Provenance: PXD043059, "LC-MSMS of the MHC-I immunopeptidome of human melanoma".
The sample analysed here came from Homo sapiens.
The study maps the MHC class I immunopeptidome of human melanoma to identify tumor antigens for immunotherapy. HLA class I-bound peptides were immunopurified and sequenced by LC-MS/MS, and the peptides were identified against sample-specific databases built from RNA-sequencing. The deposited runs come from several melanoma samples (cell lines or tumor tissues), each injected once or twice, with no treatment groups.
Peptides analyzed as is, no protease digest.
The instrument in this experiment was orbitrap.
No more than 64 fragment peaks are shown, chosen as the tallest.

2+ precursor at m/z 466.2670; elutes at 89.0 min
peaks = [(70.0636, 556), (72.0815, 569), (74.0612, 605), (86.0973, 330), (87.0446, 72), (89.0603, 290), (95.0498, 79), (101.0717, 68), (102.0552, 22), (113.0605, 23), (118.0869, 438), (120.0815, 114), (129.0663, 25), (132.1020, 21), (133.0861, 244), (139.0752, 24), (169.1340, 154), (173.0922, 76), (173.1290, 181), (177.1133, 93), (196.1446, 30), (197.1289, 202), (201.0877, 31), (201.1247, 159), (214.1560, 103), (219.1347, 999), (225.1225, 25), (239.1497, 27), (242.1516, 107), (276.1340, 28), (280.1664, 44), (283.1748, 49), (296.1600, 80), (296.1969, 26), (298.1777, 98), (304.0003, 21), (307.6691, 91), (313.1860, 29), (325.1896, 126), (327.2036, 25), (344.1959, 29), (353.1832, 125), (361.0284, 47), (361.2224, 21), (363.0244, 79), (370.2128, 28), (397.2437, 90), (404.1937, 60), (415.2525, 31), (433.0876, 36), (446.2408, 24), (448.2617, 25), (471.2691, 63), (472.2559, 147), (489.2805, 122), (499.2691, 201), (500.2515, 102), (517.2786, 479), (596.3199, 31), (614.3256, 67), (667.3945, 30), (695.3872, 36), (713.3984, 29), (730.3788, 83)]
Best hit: QLAGFPVTV
Chance of being right: 0.99
Formula: C44H70N10O12 | Monoisotopic mass: 930.5175 Da | Mass error: +2.1 ppm | Matched intensity: 74% | Backbone bonds with an ion: 7 of 8 | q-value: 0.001 | Source protein: Signal transducing adapter molecule 2 (STAM2, O75886) | Residues the ladder does not order: Q1-L2
Peak identities:
70.0636 → P immonium
72.0815 → V immonium
74.0612 → T immonium
86.0973 → L/I immonium
101.0717 → a1
118.0869 → y1
120.0815 → F immonium
129.0663 → int. AG
169.1340 → int. PV-CO
197.1289 → int. PV
201.1247 → y2-H2O
214.1560 → a2
219.1347 → y2
225.1225 → b2-NH3
242.1516 → b2
276.1340 → int. AGF
280.1664 → int. PVT-H2O
296.1600 → b3-NH3
298.1777 → int. PVT
313.1860 → b3
344.1959 → int. FPV
353.1832 → b4-NH3
370.2128 → b4
397.2437 → y4-H2O
415.2525 → y4
489.2805 → a5
499.2691 → b5-H2O
500.2515 → b5-NH3
517.2786 → b5
596.3199 → b6-H2O
614.3256 → b6
695.3872 → b7-H2O
713.3984 → b7